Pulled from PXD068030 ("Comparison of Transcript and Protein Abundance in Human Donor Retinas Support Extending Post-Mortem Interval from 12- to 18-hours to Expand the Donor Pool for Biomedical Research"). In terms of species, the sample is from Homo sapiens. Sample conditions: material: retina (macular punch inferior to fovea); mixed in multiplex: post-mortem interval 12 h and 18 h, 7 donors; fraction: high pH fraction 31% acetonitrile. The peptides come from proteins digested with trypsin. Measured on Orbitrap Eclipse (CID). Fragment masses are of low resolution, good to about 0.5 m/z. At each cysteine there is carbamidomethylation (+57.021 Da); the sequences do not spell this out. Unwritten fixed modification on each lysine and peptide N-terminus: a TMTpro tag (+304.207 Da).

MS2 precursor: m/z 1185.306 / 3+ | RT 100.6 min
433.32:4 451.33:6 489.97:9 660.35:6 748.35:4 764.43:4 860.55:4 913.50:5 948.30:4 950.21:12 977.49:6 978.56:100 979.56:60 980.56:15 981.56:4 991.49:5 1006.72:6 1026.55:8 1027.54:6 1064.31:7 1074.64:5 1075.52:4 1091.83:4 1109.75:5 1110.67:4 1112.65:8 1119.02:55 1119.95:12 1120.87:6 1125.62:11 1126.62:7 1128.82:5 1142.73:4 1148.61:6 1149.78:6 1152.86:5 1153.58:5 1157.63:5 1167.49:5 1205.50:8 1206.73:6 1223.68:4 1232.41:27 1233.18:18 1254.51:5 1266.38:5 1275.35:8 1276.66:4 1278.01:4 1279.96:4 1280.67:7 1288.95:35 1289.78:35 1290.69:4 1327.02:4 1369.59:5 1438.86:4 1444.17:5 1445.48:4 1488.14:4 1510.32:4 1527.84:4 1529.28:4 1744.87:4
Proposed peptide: QVQGPVLVEDTCLCFNALGGLPGPYIK 90%
Elemental formula: C148[13C]14H259N35[15N]4O45S2 | Calculated monoisotopic mass: 3552.8970 Da | Explained intensity: 54% | Source protein: Inosine triphosphate pyrophosphatase (ITPA, Q9BY32) | Protein positions: 63-89 | Species: Homo sapiens
Identified fragments:
433.32 4 ?
451.33 6 y1
489.97 9 y6^2
660.35 6 b3
748.35 4 ?
764.43 4 ?
860.55 4 ?
913.50 5 b6
948.30 4 ?
950.21 12 ?
977.49 6 ?
978.56 100 y6
979.56 60 y6 M+1
980.56 15 ?
981.56 4 ?
991.49 5 ?
1006.72 6 ?
1026.55 8 b7
1027.54 6 ?
1064.31 7 ?
1074.64 5 ?
1075.52 4 ?
1091.83 4 ?
1109.75 5 ?
1110.67 4 ?
1112.65 8 ?
1119.02 55 b17^2
1119.95 12 ?
1120.87 6 ?
1125.62 11 b8
1126.62 7 b8 M+1
1128.82 5 ?
1142.73 4 ?
1148.61 6 y8
1149.78 6 y8 M+1
1152.86 5 ?
1153.58 5 ?
1157.63 5 ?
1167.49 5 ?
1205.50 8 y9
1206.73 6 ?
1223.68 4 ?
1232.41 27 b20^2
1233.18 18 ?
1254.51 5 ?
1266.38 5 ?
1275.35 8 ?
1276.66 4 ?
1278.01 4 ?
1279.96 4 ?
1280.67 7 ?
1288.95 35 b21^2
1289.78 35 ?
1290.69 4 ?
1327.02 4 ?
1369.59 5 b10
1438.86 4 ?
1444.17 5 ?
1445.48 4 ?
1488.14 4 ?
1510.32 4 ?
1527.84 4 ?
1529.28 4 ?
1744.87 4 ?